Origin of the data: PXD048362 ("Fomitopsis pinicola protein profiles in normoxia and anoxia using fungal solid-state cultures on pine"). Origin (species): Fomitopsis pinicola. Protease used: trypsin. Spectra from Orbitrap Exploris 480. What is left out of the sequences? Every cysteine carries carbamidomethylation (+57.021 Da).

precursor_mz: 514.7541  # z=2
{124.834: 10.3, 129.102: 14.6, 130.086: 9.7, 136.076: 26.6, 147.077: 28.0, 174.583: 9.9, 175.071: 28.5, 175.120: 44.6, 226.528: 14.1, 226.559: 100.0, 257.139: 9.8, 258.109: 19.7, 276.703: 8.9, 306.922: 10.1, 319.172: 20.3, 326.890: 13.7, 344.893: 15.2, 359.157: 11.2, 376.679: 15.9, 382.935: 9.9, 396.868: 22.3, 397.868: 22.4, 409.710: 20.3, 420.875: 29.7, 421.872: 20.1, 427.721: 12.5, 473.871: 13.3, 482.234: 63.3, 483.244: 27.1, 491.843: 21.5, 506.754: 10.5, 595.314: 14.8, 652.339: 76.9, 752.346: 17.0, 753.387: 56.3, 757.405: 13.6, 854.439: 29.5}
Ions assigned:
| m/z | ion |
|---|---|
| 136.076 | immonium Y |
| 147.077 | a2 |
| 175.071 | b2 |
| 175.120 | y1 |
| 258.109 | b3-H2O |
| 319.172 | y3 |
| 359.157 | b4-H2O |
| 427.721 | y8²⁺ |
| 482.234 | y4 |
| 595.314 | y5 |
| 652.339 | y6 |
| 753.387 | y7 |
| 854.439 | y8 |
First choice: SSTTGLYGSR - confident
Precursor mass error: +0.2 ppm
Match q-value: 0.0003
Stretches of unproven order: G8-S9